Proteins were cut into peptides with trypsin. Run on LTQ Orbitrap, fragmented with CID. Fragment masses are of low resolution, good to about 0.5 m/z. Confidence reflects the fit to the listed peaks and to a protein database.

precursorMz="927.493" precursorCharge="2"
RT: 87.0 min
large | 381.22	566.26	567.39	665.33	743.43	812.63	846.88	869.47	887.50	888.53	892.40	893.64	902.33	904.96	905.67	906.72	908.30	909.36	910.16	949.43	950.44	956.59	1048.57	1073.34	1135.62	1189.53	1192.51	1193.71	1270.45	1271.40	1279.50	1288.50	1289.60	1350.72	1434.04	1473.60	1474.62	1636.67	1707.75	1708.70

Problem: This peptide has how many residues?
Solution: A total of 19 residues.

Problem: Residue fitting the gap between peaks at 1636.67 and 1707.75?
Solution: Taking the difference yields 71.08, in agreement with alanine (A), residue mass 71.04.

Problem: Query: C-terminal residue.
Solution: Lysine, i.e. K.

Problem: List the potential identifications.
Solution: VFVSAASGSVGNIVGQYAK - confident, 99%

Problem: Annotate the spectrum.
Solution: 381.22 (y3); 566.26 (y5); 567.39 (y5 M+1); 665.33 (y6); 892.40 (y8); 949.43 (y9); 950.44 (y9 M+1); 1048.57 (y10); 1135.62 (y11); 1189.53 (b13); 1192.51 (y12); 1279.50 (y13); 1288.50 (b14); 1289.60 (b14 M+1); 1350.72 (y14); 1473.60 (b16); 1474.62 (b16 M+1); 1636.67 (b17); 1707.75 (b18); 1708.70 (b18 M+1)

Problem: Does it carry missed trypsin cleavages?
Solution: No missed sites.

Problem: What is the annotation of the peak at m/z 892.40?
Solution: The peak at m/z 892.40 comes from y8, that is, the last 8 residues (NIVGQYAK), charge 1+.

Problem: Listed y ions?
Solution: y3, y5, y6, y8, y9, y10, y11, y12, y13 and y14.